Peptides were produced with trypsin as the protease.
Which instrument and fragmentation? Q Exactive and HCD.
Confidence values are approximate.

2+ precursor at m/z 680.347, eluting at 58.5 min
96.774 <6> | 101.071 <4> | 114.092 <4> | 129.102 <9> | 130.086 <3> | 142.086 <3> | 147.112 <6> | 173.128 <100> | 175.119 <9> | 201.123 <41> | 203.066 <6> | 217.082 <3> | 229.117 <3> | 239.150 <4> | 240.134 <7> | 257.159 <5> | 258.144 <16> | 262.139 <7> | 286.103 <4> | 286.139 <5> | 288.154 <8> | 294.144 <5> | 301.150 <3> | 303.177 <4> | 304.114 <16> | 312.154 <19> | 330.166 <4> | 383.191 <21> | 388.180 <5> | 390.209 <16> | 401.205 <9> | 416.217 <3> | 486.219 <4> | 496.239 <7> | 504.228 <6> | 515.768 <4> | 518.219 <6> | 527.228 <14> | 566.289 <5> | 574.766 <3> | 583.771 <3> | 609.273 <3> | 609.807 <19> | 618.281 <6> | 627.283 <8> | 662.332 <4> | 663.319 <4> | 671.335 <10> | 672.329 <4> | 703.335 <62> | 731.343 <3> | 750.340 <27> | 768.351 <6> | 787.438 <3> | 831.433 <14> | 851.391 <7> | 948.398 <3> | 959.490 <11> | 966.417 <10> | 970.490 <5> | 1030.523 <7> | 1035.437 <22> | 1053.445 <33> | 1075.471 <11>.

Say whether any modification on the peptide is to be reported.
Yes, the peptide is modified: acetylation on the N-terminus.

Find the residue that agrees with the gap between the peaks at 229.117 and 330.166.
The peaks are 101.049 apart, matching threonine (T) with residue mass 101.048.

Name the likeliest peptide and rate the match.
(ac)-VSTAQKPTDSQR, near certain, 99%

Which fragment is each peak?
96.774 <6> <unassigned> | 101.071 <4> <immonium Q> | 114.092 <4> <a1> | 129.102 <9> <unassigned> | 130.086 <3> <unassigned> | 142.086 <3> <b1> | 147.112 <6> <unassigned> | 173.128 <100> <unassigned> | 175.119 <9> <y1> | 201.123 <41> <a2> | 203.066 <6> <unassigned> | 217.082 <3> <unassigned> | 229.117 <3> <b2> | 239.150 <4> <unassigned> | 240.134 <7> <unassigned> | 257.159 <5> <unassigned> | 258.144 <16> <unassigned> | 262.139 <7> <unassigned> | 286.103 <4> <int TDS-H2O> | 286.139 <5> <unassigned> | 288.154 <8> <unassigned> | 294.144 <5> <unassigned> | 301.150 <3> <int TAQ> | 303.177 <4> <y2> | 304.114 <16> <int TDS> | 312.154 <19> <b3-H2O> | 330.166 <4> <b3> | 383.191 <21> <b4-H2O> | 388.180 <5> <int STAQ> | 390.209 <16> <y3> | 401.205 <9> <b4> | 416.217 <3> <y7^2> | 486.219 <4> <unassigned> | 496.239 <7> <unassigned> | 504.228 <6> <unassigned> | 515.768 <4> <y9^2> | 518.219 <6> <unassigned> | 527.228 <14> <unassigned> | 566.289 <5> <y10^2> | 574.766 <3> <unassigned> | 583.771 <3> <unassigned> | 609.273 <3> <unassigned> | 609.807 <19> <y11^2> | 618.281 <6> <unassigned> | 627.283 <8> <unassigned> | 662.332 <4> <unassigned> | 663.319 <4> <unassigned> | 671.335 <10> <prec-H2O^2> | 672.329 <4> <unassigned> | 703.335 <62> <y6> | 731.343 <3> <unassigned> | 750.340 <27> <unassigned> | 768.351 <6> <unassigned> | 787.438 <3> <unassigned> | 831.433 <14> <y7> | 851.391 <7> <unassigned> | 948.398 <3> <unassigned> | 959.490 <11> <y8> | 966.417 <10> <unassigned> | 970.490 <5> <b9> | 1030.523 <7> <y9> | 1035.437 <22> <unassigned> | 1053.445 <33> <unassigned> | 1075.471 <11> <unassigned>.

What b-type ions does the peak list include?
b1, b2, b3, b4 and b9.

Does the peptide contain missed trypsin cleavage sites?
Missed cleavages: none.

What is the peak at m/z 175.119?
The peak at m/z 175.119 is assigned to y1, which represents the last residue (R), charge 1+.

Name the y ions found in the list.
y1, y2, y3, y6, y7, y8, y9, y10 and y11.